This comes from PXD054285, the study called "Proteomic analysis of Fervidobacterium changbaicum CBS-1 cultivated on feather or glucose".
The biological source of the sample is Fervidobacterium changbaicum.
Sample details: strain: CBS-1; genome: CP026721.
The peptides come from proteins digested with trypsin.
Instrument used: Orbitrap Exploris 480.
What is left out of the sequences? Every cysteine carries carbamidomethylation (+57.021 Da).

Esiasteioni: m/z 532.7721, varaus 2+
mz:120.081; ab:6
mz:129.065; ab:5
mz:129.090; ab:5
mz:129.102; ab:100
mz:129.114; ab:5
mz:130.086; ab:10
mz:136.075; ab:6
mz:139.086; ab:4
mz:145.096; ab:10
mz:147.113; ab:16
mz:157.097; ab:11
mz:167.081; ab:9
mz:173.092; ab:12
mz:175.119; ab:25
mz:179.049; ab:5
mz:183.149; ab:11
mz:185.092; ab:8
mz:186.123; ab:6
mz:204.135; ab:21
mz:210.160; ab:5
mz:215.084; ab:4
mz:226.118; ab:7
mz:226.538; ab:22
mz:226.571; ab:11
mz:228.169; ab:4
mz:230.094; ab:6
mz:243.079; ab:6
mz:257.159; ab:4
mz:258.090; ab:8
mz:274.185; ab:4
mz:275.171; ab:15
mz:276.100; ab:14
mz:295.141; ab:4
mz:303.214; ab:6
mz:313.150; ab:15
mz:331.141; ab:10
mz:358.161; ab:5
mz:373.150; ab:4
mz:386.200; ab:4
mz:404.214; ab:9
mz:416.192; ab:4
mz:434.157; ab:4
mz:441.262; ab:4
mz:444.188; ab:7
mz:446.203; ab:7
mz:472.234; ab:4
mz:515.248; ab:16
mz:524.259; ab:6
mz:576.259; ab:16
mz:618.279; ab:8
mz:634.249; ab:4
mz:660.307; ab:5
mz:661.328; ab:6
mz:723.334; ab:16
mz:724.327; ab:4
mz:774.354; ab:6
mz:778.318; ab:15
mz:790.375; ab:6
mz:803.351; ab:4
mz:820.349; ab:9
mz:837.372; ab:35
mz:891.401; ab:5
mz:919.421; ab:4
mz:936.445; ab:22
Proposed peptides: {"KVNFGDEAGK": "99%"}
Mods: none
Error: -0.2 ppm
Matched intensity: 49%
Protein match: Sugar ABC transporter substrate-binding protein (CBS1_06375, A0ABX5QSM0)
Observed mass: 1063.530 Da
Order taken from the database: G5-D6
Peak identities:
| m/z | ion |
|---|---|
| 120.08 | imm(F) |
| 129.10 | y1-H2O |
| 130.09 | y1-NH3 |
| 147.11 | y1 |
| 186.12 | y2-H2O |
| 204.14 | y2 |
| 210.16 | b2-H2O |
| 228.17 | b2 |
| 257.16 | y3-H2O |
| 275.17 | y3 |
| 386.20 | y4-H2O |
| 404.21 | y4 |
| 524.26 | p-NH3++ |
| 576.26 | y6 |
| 661.33 | b6 |
| 723.33 | y7 |
| 790.38 | b7 |
| 820.35 | y8-NH3 |
| 837.37 | y8 |
| 919.42 | y9-NH3 |
| 936.45 | y9 |